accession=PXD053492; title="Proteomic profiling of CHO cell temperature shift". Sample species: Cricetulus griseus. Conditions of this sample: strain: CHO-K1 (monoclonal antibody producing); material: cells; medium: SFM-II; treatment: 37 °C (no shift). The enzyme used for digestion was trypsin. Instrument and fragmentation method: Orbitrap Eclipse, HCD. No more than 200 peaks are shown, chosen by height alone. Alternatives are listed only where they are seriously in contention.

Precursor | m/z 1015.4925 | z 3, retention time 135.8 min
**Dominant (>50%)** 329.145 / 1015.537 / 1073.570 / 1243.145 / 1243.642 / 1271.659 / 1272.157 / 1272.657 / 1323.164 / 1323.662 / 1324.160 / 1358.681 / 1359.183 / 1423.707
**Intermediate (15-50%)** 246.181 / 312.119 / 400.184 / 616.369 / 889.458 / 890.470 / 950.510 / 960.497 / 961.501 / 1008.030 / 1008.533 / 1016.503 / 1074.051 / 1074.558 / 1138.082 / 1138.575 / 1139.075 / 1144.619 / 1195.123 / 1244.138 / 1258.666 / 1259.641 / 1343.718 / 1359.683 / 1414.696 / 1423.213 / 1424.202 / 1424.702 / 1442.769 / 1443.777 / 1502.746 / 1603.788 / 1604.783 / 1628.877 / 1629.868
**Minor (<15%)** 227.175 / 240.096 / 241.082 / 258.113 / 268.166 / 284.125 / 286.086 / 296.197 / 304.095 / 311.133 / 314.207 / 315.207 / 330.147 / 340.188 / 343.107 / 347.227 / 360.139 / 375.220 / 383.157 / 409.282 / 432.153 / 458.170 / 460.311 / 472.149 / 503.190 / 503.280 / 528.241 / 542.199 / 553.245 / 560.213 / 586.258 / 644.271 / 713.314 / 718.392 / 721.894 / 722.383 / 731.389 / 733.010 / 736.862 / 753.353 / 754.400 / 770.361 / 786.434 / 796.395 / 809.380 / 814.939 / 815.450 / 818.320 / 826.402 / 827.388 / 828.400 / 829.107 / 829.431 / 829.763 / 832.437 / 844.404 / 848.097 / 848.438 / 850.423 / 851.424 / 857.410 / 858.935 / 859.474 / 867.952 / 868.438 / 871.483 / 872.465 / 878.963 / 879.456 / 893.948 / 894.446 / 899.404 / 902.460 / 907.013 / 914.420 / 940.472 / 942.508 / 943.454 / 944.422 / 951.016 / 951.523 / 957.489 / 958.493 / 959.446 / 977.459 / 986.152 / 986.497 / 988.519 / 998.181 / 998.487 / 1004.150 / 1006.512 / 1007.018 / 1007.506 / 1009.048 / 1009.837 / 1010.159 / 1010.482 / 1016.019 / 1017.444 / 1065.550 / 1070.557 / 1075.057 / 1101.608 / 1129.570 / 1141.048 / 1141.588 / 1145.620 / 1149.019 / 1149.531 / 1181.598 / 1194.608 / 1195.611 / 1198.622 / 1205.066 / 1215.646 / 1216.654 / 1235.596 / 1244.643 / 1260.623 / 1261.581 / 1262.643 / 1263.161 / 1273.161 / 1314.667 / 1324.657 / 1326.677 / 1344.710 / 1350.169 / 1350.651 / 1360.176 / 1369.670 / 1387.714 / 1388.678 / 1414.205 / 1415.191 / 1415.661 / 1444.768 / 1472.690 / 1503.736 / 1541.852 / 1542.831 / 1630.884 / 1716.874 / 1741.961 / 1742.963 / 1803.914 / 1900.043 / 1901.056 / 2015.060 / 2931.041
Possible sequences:
  AQEACGPLEMDSALSVVQNLEKDLQEVK - 99%
Modified residues: none; Calculated monoisotopic mass: 3043.4842 Da; Precursor error: -9.4 ppm; Bonds covered: 25 of 27; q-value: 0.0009; Neutral mass: 3043.456 Da
Matched peaks:
y2 246.181
y3 375.220
y4 503.280
y5 616.369
y6 731.389
y7 859.474
y8 988.519
y9 1101.608
y10 1215.646
y11 1343.718
y12 1442.769
y12^2 721.894
y13 1541.852
y14 1628.877
y14^2 814.939
y15 1741.961
y15^2 871.483
y16^2 907.013
y17 1900.043
y17^2 950.510
y18 2015.060
y18^2 1008.030
y19^2 1073.570
y20^2 1138.082
y21^2 1194.608
y22^2 1243.145
y23^2 1271.659
y24^2 1323.164
y25^2 1358.681
y26^2 1423.213
b3 329.145
b4 400.184
b5 503.190
b6 560.213
b8 770.361
b9 899.404
y10-17 1198.622
y11-17 1326.677
y20-17^2 1129.570
y23-18^2 1262.643
y23-17^2 1263.161
y24-17^2 1314.667
y25-17^2 1350.169
y26-18^2 1414.205
b3-18 311.133
b3-17 312.119
b4-17 383.157
b6-18 542.199
b22-17^2 1149.019
prec-17^3 1009.837
int(GPL) 268.166
int(EAC-18) 286.086
int(EAC) 304.095
int(PLE) 340.188
int(QEAC) 432.153
b3 13C 330.147
y17^2 13C 951.016
y17^2 13C2 951.523
y18^2 13C 1008.533
y20^2 13C 1138.575
y20^2 13C2 1139.075
y10 13C 1216.654
y22^2 13C 1243.642
y22^2 13C2 1244.138
y22^2 13C3 1244.643
y23^2 13C 1272.157
y23^2 13C2 1272.657
y23^2 13C3 1273.161
y24^2 13C 1323.662
y24^2 13C2 1324.160
y24^2 13C3 1324.657
y11 13C 1344.710
y25^2 13C 1359.183
y25^2 13C2 1359.683
y25^2 13C3 1360.176
y26-18^2 13C 1414.696
y26-18^2 13C2 1415.191
y26^2 13C 1423.707
y26^2 13C2 1424.202
y26^2 13C3 1424.702
y12 13C 1443.777
y12 13C2 1444.768
y14 13C 1629.868
y14 13C2 1630.884
y15 13C 1742.963
y17 13C 1901.056